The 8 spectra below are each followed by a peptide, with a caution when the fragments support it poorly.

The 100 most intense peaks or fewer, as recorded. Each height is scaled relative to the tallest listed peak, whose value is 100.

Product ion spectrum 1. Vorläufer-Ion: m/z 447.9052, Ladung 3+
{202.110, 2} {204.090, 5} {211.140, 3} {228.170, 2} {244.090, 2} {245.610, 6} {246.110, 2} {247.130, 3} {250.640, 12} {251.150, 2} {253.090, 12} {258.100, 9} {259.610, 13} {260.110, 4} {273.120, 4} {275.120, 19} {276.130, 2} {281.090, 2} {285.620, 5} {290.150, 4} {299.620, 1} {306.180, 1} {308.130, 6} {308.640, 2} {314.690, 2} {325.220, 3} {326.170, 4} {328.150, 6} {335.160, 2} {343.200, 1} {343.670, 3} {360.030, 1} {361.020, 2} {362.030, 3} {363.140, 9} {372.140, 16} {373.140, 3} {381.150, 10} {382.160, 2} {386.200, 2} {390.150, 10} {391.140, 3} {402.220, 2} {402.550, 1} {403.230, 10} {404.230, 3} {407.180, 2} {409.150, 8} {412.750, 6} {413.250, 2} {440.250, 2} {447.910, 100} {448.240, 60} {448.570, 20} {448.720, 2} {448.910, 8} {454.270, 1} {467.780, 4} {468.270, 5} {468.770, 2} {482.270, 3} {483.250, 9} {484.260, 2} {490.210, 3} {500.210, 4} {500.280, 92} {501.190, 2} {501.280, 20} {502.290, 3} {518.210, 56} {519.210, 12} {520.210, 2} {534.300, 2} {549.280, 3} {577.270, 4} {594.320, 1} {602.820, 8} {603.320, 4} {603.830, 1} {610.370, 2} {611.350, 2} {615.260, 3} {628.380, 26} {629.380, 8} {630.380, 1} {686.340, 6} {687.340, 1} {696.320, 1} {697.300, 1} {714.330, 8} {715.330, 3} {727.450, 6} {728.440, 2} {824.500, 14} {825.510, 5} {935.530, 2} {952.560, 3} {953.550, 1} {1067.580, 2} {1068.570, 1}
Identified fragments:
y2 +DR 290.150
y3 +L 403.230
y4 +P 500.280
y4(2+) 250.640
y5 +K 628.380
y5(2+) 314.690
y6 +V 727.450
y7 +P 824.500
y7(2+) 412.750
y8 +Q 952.560
y9 +D 1067.580
y9(2+) 534.300
y10(2+) +H 602.820
y10(3+) 402.220
b2 +HH 275.120
b3 +D 390.150
b4 +Q 518.210
b4(2+) 259.610
b5 +P 615.260
b5(2+) 308.130
b6 +V 714.330
y2-NH3 273.120
y3-NH3 386.200
y4-H2O 482.270
y4-NH3 483.250
y5-H2O 610.370
y5-NH3 611.350
y5-NH3(2+) 306.180
y8-NH3 935.530
y8-H2O(2+) 467.780
y8-NH3(2+) 468.270
y10-NH3(2+) 594.320
b3-H2O 372.140
b4-H2O 500.210
b4-NH3 501.190
b5-NH3(2+) 299.620
b6-H2O 696.320
b6-NH3 697.300
a2 247.130
a6 686.340
VK internal 228.170
DQ internal 244.090
HD internal 253.090
PVK internal 325.220
PLD internal 326.170
HDQ internal 381.150
b4(2+) M+1 260.110
b3-H2O M+1 373.140
y3 M+1 404.230
y7(2+) M+1 413.250
y8-NH3(2+) M+1 468.770
y4 M+1 501.280
b4 M+1 519.210
b4 M+2 520.210
y10(2+) M+1 603.320
y5 M+1 629.380
y5 M+2 630.380
a6 M+1 687.340
b6 M+1 715.330
y7 M+1 825.510
Best match: HHDQPVKPLDR
Estimated confidence: 0.99
Molecular formula: C58H92N20O17
Share of listed intensity explained: 62%
Neutral mass: 1340.694 Da

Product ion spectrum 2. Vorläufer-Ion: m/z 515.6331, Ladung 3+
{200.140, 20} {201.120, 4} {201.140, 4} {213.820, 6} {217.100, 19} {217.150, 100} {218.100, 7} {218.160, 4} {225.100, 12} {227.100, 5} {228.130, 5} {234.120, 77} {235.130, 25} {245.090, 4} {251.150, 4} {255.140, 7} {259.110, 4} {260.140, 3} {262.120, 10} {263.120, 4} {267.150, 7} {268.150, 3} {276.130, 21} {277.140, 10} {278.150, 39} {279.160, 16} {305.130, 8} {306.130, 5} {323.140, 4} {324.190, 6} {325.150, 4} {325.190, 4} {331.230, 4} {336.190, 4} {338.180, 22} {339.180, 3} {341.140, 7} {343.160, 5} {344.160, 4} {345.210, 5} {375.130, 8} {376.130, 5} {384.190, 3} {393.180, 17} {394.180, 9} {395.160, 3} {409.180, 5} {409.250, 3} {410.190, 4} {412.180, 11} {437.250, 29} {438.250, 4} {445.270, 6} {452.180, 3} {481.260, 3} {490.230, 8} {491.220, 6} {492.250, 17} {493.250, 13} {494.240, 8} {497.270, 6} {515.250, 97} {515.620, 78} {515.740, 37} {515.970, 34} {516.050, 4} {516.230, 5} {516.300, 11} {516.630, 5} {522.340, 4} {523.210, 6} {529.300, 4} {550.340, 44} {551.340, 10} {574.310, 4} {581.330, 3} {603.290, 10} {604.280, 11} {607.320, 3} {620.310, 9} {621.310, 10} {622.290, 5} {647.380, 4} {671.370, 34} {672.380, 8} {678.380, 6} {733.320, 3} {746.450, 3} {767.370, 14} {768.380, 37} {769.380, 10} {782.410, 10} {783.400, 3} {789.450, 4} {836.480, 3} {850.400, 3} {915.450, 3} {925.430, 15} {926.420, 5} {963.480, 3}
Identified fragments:
y3 +ALK 331.230
y4 +N 445.270
y5 +E 574.310
y6 +P 671.370
y6(2+) 336.190
b2 +SH 225.100
b3 +L 338.180
b4 +V 437.250
b5 +L 550.340
b6 +P 647.380
b6(2+) 324.190
b7 +V 746.450
y7-NH3 782.410
a4 409.250
a5 522.340
b3 M+1 339.180
b4 M+1 438.250
b5 M+1 551.340
Best match: SHLVLPVQPENALK
Estimated confidence: 0.99
Molecular formula: C70H117N19O20
Share of listed intensity explained: 17%
Neutral mass: 1543.877 Da

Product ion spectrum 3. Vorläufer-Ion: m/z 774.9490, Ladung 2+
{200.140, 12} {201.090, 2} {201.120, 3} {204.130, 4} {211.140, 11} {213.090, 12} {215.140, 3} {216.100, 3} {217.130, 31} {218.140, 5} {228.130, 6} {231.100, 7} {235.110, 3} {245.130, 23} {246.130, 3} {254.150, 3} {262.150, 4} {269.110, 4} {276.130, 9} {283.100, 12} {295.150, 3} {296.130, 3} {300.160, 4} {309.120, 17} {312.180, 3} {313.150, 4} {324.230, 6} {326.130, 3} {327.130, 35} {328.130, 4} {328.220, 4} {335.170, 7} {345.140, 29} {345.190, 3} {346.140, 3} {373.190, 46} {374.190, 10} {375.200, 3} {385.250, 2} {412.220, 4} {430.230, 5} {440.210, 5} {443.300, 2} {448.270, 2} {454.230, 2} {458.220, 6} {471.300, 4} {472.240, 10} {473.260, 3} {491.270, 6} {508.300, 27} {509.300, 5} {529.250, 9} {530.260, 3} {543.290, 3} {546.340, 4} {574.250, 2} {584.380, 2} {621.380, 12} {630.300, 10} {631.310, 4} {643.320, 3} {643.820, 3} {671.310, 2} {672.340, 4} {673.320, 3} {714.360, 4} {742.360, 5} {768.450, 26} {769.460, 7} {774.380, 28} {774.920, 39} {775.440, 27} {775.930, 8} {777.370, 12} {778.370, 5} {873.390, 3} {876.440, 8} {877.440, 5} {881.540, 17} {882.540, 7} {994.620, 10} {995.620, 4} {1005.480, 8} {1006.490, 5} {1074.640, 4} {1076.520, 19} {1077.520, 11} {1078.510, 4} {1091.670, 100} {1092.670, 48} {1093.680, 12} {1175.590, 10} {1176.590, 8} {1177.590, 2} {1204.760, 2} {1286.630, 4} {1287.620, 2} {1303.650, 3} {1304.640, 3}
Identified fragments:
y2 +HR 312.180
y4 +PV 508.300
y5 +L 621.380
y6 +F 768.450
y7 +L 881.540
y8 +L 994.620
y9 +P 1091.670
y9(2+) 546.340
y10 +L 1204.760
b2 +ET 231.100
b3 +N 345.140
b4 +L 458.220
y2-NH3 295.150
y4-NH3 491.270
y9-NH3 1074.640
b2-H2O 213.090
b3-H2O 327.130
b4-H2O 440.210
a4 430.230
TN internal 216.100
LPL internal 324.230
PLLF internal 471.300
PLLFL internal 584.380
b3-H2O M+1 328.130
b3 M+1 346.140
y4 M+1 509.300
y6 M+1 769.460
y7 M+1 882.540
y8 M+1 995.620
y9 M+1 1092.670
y9 M+2 1093.680
Best match: ETNLPLLFLPVHR
Estimated confidence: 0.99
Molecular formula: C73H117N19O18
Share of listed intensity explained: 44%
Neutral mass: 1547.883 Da

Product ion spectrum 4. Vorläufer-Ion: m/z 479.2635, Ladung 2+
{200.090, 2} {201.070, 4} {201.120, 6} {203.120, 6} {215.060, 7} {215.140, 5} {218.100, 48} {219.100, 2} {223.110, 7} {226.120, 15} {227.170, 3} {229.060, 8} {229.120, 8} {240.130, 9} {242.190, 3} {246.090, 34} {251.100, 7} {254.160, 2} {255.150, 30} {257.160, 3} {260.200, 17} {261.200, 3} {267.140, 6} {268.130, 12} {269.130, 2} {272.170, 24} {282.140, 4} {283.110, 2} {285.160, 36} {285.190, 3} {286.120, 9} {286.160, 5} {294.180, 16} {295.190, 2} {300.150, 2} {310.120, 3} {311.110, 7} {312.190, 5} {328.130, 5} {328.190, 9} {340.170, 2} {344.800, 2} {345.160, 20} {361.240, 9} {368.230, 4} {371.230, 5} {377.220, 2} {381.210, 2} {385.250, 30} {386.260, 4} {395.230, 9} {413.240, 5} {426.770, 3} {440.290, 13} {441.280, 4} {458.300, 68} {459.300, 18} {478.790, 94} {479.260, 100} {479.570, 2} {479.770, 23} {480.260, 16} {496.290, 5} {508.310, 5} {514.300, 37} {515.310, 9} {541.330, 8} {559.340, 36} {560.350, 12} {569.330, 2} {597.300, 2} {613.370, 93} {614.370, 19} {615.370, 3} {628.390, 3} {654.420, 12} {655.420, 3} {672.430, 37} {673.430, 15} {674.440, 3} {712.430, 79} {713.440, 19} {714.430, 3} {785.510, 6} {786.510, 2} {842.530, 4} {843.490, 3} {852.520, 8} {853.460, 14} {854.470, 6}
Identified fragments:
y2 +PR 272.170
y3 +I 385.250
y4 +E 514.300
y5 +V 613.370
y6 +V 712.430
y7 +M 843.490
b2 +NM 246.090
b3 +V 345.160
y2-H2O 254.160
y2-NH3 255.150
y3-NH3 368.230
y4-H2O 496.290
y7-H2O(2+) 413.240
b2-NH3 229.060
b3-NH3 328.130
a2 218.100
precursor(2+) 479.260
VE internal 229.120
y5 M+1 614.370
y5 M+2 615.370
y6 M+1 713.440
Best match: NMVVEIPR
Estimated confidence: 0.99
Molecular formula: C41H72N12O12S
Share of listed intensity explained: 45%
Neutral mass: 956.512 Da

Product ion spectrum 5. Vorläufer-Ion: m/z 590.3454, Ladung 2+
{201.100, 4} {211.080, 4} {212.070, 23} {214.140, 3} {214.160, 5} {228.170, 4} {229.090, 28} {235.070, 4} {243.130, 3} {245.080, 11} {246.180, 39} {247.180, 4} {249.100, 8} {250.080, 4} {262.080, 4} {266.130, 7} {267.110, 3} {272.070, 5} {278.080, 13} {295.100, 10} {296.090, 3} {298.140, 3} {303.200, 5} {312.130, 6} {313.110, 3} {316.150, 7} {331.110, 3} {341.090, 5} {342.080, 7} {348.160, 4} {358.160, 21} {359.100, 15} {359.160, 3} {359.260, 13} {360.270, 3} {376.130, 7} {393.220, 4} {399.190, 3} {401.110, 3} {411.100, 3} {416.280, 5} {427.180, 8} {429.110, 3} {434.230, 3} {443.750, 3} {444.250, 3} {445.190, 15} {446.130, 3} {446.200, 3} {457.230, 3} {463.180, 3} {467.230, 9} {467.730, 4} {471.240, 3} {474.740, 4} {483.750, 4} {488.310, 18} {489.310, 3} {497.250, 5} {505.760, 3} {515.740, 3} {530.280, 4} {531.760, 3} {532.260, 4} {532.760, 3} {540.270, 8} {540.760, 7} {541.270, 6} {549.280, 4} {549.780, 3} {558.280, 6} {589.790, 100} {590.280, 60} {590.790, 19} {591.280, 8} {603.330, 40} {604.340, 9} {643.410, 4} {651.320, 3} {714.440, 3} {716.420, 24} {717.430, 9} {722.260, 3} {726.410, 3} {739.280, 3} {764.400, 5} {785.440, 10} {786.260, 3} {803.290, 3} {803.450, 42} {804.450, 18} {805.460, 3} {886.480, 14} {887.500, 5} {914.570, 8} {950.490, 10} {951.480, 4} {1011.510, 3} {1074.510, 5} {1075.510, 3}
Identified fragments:
y2 +VK 246.180
y3 +G 303.200
y4 +I 416.280
y7 +GGI 643.410
y8 +A 714.440
y10 +SL 914.570
b2 +HQ 266.130
b7 651.320
b8 +I 764.400
y2-H2O 228.170
b2-NH3 249.100
Best match: HQSLAGGIIGVK
Estimated confidence: 0.65
Neutral mass: 1178.676 Da

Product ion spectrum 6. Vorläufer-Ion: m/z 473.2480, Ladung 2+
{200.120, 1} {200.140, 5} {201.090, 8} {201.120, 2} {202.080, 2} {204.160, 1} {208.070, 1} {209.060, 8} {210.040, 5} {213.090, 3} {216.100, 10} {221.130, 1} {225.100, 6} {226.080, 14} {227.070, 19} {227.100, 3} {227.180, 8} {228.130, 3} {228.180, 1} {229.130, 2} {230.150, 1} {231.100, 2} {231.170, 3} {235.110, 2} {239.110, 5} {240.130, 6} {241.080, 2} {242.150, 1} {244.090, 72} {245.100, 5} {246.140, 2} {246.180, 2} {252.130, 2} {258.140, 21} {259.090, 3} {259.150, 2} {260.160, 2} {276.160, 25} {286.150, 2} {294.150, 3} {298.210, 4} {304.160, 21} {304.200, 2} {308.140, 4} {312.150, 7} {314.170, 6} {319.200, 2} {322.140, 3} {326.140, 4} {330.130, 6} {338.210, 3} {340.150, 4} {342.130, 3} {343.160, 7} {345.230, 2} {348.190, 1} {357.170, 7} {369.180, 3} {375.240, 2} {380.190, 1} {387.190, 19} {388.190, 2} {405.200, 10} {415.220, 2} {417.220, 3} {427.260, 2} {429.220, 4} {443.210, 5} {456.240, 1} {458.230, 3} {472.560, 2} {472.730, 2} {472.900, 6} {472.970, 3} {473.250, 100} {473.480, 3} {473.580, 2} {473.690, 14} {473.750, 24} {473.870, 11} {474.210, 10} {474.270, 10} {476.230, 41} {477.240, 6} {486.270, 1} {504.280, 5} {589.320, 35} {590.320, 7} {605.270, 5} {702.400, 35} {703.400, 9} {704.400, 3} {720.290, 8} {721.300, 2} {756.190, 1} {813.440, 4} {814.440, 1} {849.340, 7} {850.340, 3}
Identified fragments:
y2 +EK 276.160
y3 +E 405.200
y4 +A 476.230
y5 +L 589.320
y6 +L 702.400
b2 +DQ 244.090
b3 +L 357.170
y2-H2O 258.140
y3-H2O 387.190
y4-H2O 458.230
y7-NH3 813.440
b2-H2O 226.080
b2-NH3 227.070
b3-NH3 340.150
a2 216.100
EE-H2O internal 241.080
QL internal 242.150
EE internal 259.090
LLA internal 298.210
LAE internal 314.170
AEE internal 330.130
LAEE internal 443.210
y3-H2O M+1 388.190
y5 M+1 590.320
y6 M+1 703.400
y6 M+2 704.400
y7-NH3 M+1 814.440
Best match: DQLLAEEK
Estimated confidence: 0.98
Molecular formula: C40H68N10O16
Share of listed intensity explained: 48%
Neutral mass: 944.481 Da

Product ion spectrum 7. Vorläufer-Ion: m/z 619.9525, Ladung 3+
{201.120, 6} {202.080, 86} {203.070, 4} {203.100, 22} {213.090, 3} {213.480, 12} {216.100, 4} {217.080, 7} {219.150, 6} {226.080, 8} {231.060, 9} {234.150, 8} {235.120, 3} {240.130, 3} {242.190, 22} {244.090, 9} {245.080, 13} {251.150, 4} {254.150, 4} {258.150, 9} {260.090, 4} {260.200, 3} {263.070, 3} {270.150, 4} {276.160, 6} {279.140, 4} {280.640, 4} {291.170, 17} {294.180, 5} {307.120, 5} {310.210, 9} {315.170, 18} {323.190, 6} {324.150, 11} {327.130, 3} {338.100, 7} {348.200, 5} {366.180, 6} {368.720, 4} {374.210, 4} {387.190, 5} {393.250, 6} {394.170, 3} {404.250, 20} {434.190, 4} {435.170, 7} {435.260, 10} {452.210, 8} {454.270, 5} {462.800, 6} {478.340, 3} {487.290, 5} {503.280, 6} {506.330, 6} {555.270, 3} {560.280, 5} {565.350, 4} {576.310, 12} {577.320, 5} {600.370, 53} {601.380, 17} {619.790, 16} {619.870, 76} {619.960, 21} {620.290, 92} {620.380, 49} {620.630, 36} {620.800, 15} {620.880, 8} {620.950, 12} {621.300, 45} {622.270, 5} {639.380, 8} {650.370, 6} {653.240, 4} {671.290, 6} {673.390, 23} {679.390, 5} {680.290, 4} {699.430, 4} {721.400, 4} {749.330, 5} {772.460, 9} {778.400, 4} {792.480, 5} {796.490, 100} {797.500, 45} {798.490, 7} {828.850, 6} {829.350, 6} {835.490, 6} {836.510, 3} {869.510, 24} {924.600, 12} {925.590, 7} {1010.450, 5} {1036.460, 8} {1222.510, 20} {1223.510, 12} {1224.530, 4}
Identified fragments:
y2 +EK 276.160
y3(2+) +E 203.100
y6 +QSE 749.330
y8 +NF 1010.450
y10 +PD 1222.510
y11(2+) +H 680.290
b9(2+) 555.270
y2-H2O 258.150
y3-H2O 387.190
y11-H2O(2+) 671.290
y13-NH3(2+) 828.850
y13-NH3(2+) M+1 829.350
y10 M+1 1223.510
Best match: ALQWHPDNFQSEEEK
Estimated confidence: 0.30
Neutral mass: 1856.836 Da

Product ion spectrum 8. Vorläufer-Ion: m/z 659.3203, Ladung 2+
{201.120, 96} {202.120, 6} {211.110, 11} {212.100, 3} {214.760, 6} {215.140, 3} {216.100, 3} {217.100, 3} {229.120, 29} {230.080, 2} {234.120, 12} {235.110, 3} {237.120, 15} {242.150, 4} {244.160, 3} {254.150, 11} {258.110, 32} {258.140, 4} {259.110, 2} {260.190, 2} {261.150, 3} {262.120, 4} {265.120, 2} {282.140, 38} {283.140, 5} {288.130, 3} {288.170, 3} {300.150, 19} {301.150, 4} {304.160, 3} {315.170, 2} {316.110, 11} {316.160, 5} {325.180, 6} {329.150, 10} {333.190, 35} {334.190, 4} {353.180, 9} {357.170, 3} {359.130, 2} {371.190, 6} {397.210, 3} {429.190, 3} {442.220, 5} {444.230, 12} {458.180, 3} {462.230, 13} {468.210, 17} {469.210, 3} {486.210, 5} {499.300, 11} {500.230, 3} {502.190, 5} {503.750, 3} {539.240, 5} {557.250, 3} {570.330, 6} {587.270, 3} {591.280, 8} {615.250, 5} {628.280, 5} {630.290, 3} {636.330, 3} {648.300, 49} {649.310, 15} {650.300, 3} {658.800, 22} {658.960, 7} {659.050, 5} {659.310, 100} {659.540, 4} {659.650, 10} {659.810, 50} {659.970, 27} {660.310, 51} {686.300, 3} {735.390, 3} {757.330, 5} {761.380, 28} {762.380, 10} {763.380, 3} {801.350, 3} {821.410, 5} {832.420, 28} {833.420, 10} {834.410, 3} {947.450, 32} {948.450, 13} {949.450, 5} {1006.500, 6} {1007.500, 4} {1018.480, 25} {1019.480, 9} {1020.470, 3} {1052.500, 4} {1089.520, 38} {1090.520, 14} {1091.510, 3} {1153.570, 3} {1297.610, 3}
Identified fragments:
y2 +WK 333.190
y3 +E 462.230
y4 +E 591.280
y5 +G 648.300
y6 +L 761.380
y7 +A 832.420
y8 +D 947.450
y9 +A 1018.480
y10 +A 1089.520
b2 +EV 229.120
b3 +A 300.150
b4 +A 371.190
b5 +D 486.210
b6 +A 557.250
y2-NH3 316.160
y3-H2O 444.230
y5-H2O 630.290
b2-H2O 211.110
b3-H2O 282.140
b4-H2O 353.180
b5-H2O 468.210
b6-H2O 539.240
a2 201.120
precursor-H2O(2+) 650.300
VAA internal 242.150
AAD internal 258.110
GEE internal 316.110
GEEW internal 502.190
b3 M+1 301.150
y2 M+1 334.190
b5-H2O M+1 469.210
y6 M+1 762.380
y6 M+2 763.380
y7 M+1 833.420
y8 M+1 948.450
y8 M+2 949.450
y9 M+1 1019.480
y10 M+1 1090.520
Best match: EVAADALGEEWK
Estimated confidence: 0.99
Molecular formula: C58H88N14O21
Share of listed intensity explained: 56%
Neutral mass: 1316.626 Da

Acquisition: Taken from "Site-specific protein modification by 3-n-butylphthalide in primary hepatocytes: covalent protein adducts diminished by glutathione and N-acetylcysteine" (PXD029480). The biological material was derived from Rattus norvegicus. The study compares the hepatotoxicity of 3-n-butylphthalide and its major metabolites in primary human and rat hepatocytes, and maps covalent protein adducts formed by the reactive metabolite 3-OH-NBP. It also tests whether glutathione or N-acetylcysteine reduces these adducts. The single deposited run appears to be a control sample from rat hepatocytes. Proteins were subjected to digestion with trypsin. MS instrument: Q Exactive HF-X.